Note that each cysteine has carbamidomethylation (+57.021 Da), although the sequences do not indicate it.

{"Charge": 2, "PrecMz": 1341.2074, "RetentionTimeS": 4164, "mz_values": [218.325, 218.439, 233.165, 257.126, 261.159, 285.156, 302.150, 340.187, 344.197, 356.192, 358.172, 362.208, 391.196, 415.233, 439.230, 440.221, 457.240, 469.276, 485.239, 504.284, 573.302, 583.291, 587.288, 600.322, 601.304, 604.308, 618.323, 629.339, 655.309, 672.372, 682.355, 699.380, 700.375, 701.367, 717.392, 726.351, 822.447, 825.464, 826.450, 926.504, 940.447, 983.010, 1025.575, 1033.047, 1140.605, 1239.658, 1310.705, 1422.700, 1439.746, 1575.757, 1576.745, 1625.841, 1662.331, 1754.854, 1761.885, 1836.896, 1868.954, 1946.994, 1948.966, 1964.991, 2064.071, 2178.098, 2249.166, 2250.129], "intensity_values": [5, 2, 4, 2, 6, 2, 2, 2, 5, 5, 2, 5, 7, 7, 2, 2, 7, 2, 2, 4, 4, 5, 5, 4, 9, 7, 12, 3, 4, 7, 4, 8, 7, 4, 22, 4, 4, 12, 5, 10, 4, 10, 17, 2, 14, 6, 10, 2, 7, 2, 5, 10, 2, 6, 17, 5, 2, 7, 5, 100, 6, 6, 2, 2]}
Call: IFTAANVPIEWEAVDVTPVRGPDGK [99%]
Elemental formula: C122H189N31O37; Calculated monoisotopic mass: 2680.3861 Da; Error: +5.3 ppm; Share of listed intensity explained: 75%; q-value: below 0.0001; From protein: Probable isocitrate dehydrogenase [NAD] subunit alpha, mitochondrial (Idh3a, Q9VWH4); Residues: 69-93; Neutral mass: 2680.400 Da; Stretches of unproven order: I1-F2, P8-I9, P18-V19, R20-K25
Peak assignments: 233.17 (a2); 257.13 (int. AAN); 261.16 (b2); 285.16 (int. ANV); 340.19 (int. PIE); 344.20 (b3-18); 356.19 (int. AANV); 358.17 (int. TAAN); 362.21 (b3); 391.20 (int. FTAA); 415.23 (b4-18); 504.28 (b5); 600.32 (b6-18); 601.30 (b6-17); 618.32 (b6); 629.34 (y6); 655.31 (int. PIEWE); 699.38 (b7-18); 700.38 (b7-17); 717.39 (b7); 825.46 (y8); 926.50 (y9); 983.01 (y18^2+); 1025.58 (y10); 1140.61 (y11); 1239.66 (y12); 1310.71 (y13); 1422.70 (y14-17); 1439.75 (y14); 1625.84 (y15); 1754.85 (y16); 1946.99 (y18-18); 1964.99 (y18); 2064.07 (y19); 2178.10 (y20); 2249.17 (y21)

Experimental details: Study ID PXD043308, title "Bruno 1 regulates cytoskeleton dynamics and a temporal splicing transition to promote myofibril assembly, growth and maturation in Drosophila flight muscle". Taxon: Drosophila melanogaster. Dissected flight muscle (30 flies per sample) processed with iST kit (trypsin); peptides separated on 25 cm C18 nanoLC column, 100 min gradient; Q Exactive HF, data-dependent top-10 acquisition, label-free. Experimental condition: material: flight muscle. The digest was prepared with trypsin. Note that the data were acquired on Q Exactive HF with HCD fragmentation.